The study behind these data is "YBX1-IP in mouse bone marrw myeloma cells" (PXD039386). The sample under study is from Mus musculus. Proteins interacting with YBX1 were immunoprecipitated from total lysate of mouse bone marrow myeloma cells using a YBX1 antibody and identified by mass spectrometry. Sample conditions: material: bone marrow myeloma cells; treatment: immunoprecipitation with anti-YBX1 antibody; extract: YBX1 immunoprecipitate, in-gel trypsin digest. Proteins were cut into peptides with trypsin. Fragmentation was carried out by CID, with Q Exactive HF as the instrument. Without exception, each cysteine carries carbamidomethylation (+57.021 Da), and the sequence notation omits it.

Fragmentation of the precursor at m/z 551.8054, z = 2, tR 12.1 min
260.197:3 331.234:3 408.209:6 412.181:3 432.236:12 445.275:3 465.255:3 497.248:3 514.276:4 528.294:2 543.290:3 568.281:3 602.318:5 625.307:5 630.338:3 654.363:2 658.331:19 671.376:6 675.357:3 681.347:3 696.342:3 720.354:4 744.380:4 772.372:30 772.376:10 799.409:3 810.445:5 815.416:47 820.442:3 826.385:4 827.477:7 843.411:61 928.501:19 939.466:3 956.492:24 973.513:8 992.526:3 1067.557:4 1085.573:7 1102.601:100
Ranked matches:
1. FQRPENALK (99%)
Modified residues: none
Elemental formula: C49H79N15O14
Calculated monoisotopic mass: 1101.5931 Da
Precursor error: +2.9 ppm
Matched intensity: 82%
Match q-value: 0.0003
Observed mass: 1101.596 Da
Residues whose order the peaks leave open: F1-Q2, P4-E5
Ion assignments:
260.197 3 y2
331.234 3 y3
408.209 6 n/a
412.181 3 int(PENA)
432.236 12 b3
445.275 3 y4
465.255 3 n/a
497.248 3 int(RPEN)
514.276 4 n/a
528.294 2 n/a
543.290 3 parent-NH3^2+
568.281 3 n/a
602.318 5 n/a
625.307 5 n/a
630.338 3 a5
654.363 2 n/a
658.331 19 b5
671.376 6 y6
675.357 3 n/a
681.347 3 n/a
696.342 3 n/a
720.354 4 n/a
744.380 4 a6
772.372 30 b6
772.376 10 n/a
799.409 3 n/a
810.445 5 y7-NH3
815.416 47 a7
820.442 3 n/a
826.385 4 b7-NH3
827.477 7 y7
843.411 61 b7
928.501 19 a8
939.466 3 b8-NH3
956.492 24 b8
973.513 8 n/a
992.526 3 n/a
1067.557 4 n/a
1085.573 7 n/a
1102.601 100 parent